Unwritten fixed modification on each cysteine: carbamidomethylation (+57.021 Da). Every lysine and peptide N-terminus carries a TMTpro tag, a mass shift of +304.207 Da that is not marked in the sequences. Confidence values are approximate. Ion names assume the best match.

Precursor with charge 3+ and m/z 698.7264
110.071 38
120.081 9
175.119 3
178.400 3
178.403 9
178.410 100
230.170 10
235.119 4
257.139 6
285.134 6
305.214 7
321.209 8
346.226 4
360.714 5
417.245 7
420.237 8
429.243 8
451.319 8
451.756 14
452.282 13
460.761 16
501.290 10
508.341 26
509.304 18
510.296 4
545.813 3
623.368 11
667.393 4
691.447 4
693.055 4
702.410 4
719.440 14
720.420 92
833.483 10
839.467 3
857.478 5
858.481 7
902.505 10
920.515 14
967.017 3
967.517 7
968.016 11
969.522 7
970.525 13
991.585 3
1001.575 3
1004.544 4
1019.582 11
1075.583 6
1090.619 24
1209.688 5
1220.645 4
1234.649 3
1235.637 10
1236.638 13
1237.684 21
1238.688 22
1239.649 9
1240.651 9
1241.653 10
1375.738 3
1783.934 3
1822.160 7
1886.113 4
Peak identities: 110.07 = H immonium; 120.08 = F immonium; 235.12 = int(HP); 257.14 = int(FH-CO); 285.13 = int(FH); 305.21 = whole tag; 360.71 = y4 2+; 420.24 = y5-H2O 2+; 429.24 = y5 2+; 451.32 = y1; 452.28 = b1; 508.34 = y2; 509.30 = b2; 623.37 = y3; 691.45 = a4; 693.06 = precursor-NH3 3+; 702.41 = y4-H2O; 719.44 = b4; 720.42 = y4; 833.48 = b5; 839.47 = y5-H2O; 857.48 = y5; 902.51 = b6-H2O; 920.52 = b6; 991.59 = a7; 1001.58 = b7-H2O; 1004.54 = y6; 1019.58 = b7; 1075.58 = y7; 1090.62 = b8; 1209.69 = a9; 1237.68 = b9; 1238.69 = b9 M+1; 1375.74 = y10
First choice: FGPINSVAFHPDGK
Confidence in the match: 99%
Modified residues: only the fixed ones | Monoisotopic mass: 2093.1555 Da | Mass error: +0.9 ppm | Matched intensity: 58% | Bonds covered: 12 of 13 | Protein match: Eukaryotic translation initiation factor 3 subunit I (EIF3I, Q13347) | Protein's organism: Homo sapiens | Cleavage: one end was not made by the enzyme | Stretches of unproven order: P3-I4

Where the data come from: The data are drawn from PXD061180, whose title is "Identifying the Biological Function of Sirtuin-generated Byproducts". The specimen is from Homo sapiens. Recorded for this sample: strain: HCT116; material: cell lysate; extract: soluble fraction after 48-58 °C heat gradient; multiplexed treatments: water control, O-acetyl-ADP-ribose, ADP-ribose, nicotinamide, NAD, AMP (1 mM each). The proteins had been digested by trypsin. Spectra were recorded on Orbitrap Fusion Lumos using HCD fragmentation.